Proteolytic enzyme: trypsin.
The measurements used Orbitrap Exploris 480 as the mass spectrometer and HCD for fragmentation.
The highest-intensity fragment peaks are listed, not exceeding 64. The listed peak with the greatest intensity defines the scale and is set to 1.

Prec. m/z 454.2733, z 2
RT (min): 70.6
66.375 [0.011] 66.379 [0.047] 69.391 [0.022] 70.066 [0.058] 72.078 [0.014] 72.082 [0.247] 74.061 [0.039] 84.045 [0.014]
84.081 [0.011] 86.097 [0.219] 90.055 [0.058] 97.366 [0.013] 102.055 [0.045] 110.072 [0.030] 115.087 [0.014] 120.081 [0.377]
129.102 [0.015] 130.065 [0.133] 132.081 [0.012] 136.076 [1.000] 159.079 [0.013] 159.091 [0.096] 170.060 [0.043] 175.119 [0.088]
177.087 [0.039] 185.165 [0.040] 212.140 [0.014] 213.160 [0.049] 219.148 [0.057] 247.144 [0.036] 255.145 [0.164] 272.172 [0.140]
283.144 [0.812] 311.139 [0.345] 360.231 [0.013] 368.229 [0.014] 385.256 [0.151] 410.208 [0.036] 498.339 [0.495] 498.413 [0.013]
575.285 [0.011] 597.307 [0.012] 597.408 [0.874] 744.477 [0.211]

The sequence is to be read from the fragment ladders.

The precursor at m/z 454.2733, charge 2+, has a neutral mass of 906.532 Da.

The y series goes from the C-terminus, and its starting value is water plus a proton (19.018):
y1 175.119: +156.101 = R
y2 272.172: +97.053 = P
y3 385.256: +113.084 = L/I
y4 498.339: +113.083 = L/I
y5 597.408: +99.069 = V
y6 744.477: +147.069 = F
Whole peptide (MH+) minus the last y ion: 163.06 = Y

b-ion ladder, read starting at the N-terminus, from a single proton (1.007):
b2 311.139: +310.132 = a gap that fits F + Y (order open)
b3 410.208: +99.069 = V

The peptide in the match is YFVLLPR, at 906.533 Da by calculation. The steps do not tell L from I, so the letters chosen there are not shown by the ladders.

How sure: 99%
Peaks accounted for:
175.119,y1
272.172,y2
385.256,y3
498.339,y4
597.408,y5
744.477,y6
311.139,b2
410.208,b3
255.145,y2-17
368.229,y3-17
283.144,a2
185.165,int(VL-28)
213.160,int(VL)
219.148,int(FV-28)
247.144,int(FV)
360.231,int(FVL)
70.066,imm. P
72.082,imm. V
86.097,imm. L/I
120.081,imm. F
136.076,imm. Y